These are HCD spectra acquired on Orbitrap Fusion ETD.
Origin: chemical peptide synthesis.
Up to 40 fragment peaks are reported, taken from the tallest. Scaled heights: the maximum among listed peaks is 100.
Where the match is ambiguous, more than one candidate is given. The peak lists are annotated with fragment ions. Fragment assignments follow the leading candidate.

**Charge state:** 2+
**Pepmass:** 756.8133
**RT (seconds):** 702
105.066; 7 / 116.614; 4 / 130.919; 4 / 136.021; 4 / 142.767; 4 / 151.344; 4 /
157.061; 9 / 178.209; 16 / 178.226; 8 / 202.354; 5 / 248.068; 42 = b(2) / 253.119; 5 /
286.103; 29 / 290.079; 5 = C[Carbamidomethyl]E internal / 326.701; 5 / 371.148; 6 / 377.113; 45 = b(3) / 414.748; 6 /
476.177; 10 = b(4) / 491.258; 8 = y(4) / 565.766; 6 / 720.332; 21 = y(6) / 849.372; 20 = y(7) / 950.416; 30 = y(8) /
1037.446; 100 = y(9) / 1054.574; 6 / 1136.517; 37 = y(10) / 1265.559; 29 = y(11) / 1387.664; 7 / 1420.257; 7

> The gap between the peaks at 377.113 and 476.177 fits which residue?
It works out to 99.064, which fits valine (V) (residue mass 99.068).

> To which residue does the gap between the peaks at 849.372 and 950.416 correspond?
Taking the difference yields 101.044, in agreement with threonine (T), residue mass 101.048.

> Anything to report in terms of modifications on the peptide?
Yes: carbamidomethylation on C2.

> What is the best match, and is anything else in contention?
SC[Carbamidomethyl]EVSTENDQSTR
Confidence: 99%